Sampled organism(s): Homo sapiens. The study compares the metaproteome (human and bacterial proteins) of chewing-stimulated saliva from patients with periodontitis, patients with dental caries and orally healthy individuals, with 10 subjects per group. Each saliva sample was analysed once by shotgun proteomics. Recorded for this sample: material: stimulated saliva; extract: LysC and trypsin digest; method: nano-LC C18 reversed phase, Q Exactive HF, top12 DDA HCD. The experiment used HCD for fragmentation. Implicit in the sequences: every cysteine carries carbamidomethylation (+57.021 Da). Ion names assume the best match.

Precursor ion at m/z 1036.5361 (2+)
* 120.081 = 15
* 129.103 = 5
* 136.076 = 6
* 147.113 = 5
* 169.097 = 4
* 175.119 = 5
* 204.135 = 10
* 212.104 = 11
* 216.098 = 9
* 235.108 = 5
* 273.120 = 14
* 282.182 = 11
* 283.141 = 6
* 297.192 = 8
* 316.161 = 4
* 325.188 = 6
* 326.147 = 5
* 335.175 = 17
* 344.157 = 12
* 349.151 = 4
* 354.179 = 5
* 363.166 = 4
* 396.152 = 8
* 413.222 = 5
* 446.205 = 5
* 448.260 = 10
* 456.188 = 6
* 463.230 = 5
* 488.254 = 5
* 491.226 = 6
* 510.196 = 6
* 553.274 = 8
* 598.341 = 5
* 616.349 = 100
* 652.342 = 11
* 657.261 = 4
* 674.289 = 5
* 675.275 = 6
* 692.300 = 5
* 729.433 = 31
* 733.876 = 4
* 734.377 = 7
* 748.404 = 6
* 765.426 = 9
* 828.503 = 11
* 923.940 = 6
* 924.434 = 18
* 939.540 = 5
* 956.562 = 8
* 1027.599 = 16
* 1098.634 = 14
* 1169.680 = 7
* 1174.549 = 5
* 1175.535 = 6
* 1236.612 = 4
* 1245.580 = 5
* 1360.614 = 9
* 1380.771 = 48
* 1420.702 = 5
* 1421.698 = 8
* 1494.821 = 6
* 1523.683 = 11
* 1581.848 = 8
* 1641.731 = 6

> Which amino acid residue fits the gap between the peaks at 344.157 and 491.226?
For a gap of 147.069, the match is phenylalanine (F), with residue mass 147.068.

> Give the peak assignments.
* 147.113 = y1+
* 204.135 = y2+
* 335.175 = y3+
* 448.260 = y4+
* 616.349 = y6+
* 729.433 = y7+
* 828.503 = y8+
* 956.562 = y9+
* 1027.599 = y10+
* 1098.634 = y11+
* 1169.680 = y12+
* 1380.771 = y14+
* 1494.821 = y15+
* 1581.848 = y16+
* 216.098 = b2+
* 273.120 = b3+
* 344.157 = b4+
* 491.226 = b5+
* 692.300 = b7+
* 129.103 = y1-H2O+
* 939.540 = y9-NH3+
* 326.147 = b4-H2O+
* 674.289 = b7-H2O+
* 675.275 = b7-NH3+
* 316.161 = a4+
* 463.230 = a5+
* 169.097 = internal-PA
* 212.104 = internal-NP
* 235.108 = internal-FS
* 282.182 = internal-LPA
* 283.141 = internal-PNA
* 349.151 = internal-FSN
* 354.179 = internal-PNAA
* 363.166 = internal-GAFS
* 413.222 = internal-PALM
* 446.205 = internal-FSNP
* 553.274 = internal-PNAAAQ
* 120.081 = immonium F

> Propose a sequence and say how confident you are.
* SQGAFSNPNAAAQVLPALMGK | very strong, 99%

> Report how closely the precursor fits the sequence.
Expected m/z 1036.5333; deviation +2.7 ppm.

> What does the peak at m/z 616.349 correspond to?
Assignment for m/z 616.349: y6+, i.e. the last 6 residues (PALMGK), charge 1+.

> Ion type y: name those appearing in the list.
y1, y2, y3, y4, y6, y7, y8, y9, y10, y11, y12, y14, y15 and y16.

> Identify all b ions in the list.
b2, b3, b4, b5 and b7.